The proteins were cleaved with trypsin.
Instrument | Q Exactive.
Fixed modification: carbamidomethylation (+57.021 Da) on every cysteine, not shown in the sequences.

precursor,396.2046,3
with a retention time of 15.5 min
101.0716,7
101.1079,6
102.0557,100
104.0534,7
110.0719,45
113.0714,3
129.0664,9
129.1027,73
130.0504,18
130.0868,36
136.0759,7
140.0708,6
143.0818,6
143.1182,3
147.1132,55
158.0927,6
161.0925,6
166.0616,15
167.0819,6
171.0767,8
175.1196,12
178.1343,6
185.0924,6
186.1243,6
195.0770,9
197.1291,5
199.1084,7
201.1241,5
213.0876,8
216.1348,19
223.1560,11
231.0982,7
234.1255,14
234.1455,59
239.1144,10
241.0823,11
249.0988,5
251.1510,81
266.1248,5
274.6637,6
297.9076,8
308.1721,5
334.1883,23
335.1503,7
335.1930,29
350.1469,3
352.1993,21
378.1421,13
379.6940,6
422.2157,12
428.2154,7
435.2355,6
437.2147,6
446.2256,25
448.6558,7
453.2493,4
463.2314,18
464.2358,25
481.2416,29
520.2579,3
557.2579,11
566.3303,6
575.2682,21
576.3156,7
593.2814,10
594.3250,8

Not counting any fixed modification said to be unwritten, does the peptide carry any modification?
No, none.

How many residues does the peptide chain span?
It has 10 residues.

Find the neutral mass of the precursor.
With 1.00728 as the proton mass, (m/z − 1.00728) × 3 = 1185.592 Da.

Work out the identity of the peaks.
Imm-E = 102.0557 | b2 = 251.1510 | y1-18 = 129.1027 | y2 = 234.1455 | y1 = 147.1132 | Imm-H = 110.0719 | y1-17 = 130.0868 | y3 = 335.1930 | b4 = 481.2416 | y4-18 = 446.2256 | y4 = 464.2358 | b3-18 = 334.1883 | b3 = 352.1993 | y5-18 = 575.2682 | y2-18 = 216.1348 | b4-18 = 463.2314 | a2 = 223.1560 | int. HT = 239.1144 | y5 = 593.2814 | int. TE-18 = 213.0876 | b5 = 594.3250 | int. TE = 231.0982 | b5-18 = 576.3156 | a5 = 566.3303 | Imm-K = 101.1079 | a4 = 453.2493

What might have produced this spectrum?
1. LHTELEETSK: 99%

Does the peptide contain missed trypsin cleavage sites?
No missed sites.

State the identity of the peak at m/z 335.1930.
m/z 335.1930 is due to y3, that is, the last 3 residues (TSK), charge 1+.